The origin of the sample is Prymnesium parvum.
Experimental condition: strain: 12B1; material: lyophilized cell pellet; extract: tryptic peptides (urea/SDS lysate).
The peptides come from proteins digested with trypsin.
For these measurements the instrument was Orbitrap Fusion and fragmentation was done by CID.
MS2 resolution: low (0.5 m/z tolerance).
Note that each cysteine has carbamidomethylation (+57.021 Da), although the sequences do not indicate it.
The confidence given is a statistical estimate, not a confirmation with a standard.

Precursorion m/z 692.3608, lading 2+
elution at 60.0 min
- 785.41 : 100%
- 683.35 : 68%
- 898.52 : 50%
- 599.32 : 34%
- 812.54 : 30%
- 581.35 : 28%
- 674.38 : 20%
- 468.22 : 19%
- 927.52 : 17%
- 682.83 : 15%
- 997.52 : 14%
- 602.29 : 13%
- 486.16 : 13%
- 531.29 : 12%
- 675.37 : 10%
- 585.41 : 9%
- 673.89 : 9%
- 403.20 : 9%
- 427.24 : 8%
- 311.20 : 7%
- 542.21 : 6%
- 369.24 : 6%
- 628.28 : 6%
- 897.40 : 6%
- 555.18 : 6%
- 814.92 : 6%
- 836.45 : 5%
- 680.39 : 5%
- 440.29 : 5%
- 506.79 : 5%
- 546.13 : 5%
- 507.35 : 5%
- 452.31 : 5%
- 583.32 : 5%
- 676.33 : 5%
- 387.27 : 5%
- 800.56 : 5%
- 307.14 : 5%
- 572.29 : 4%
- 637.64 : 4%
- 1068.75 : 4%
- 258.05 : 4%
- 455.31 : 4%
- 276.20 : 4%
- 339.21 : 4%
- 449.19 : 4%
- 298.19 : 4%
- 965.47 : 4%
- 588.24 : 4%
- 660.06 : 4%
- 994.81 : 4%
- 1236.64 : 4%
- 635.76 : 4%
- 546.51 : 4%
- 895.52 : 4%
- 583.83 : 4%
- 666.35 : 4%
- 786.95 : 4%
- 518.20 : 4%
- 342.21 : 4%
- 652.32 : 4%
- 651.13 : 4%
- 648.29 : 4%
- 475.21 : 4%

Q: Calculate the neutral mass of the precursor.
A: A neutral mass of 1382.707 Da follows from (m/z − 1.00728) × 2.

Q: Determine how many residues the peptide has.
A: 15 amino acid residues.

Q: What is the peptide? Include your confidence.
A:
#1 ESVAVLPAAADGGAR	0.99

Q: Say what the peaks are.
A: y5 = 475.21, y6 +A = 546.13, y9 +PAA = 785.41, y10 +L = 898.52, y11 +V = 997.52, b4 = 387.27, b5 +V = 486.16, b6 +L = 599.32, y4-H2O = 342.21, y14-H2O = 1236.64, b3-H2O = 298.19, b4-H2O = 369.24, b5-H2O = 468.22, b6-H2O = 581.35, precursor-H2O(2+) = 683.35

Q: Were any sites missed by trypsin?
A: No missed sites.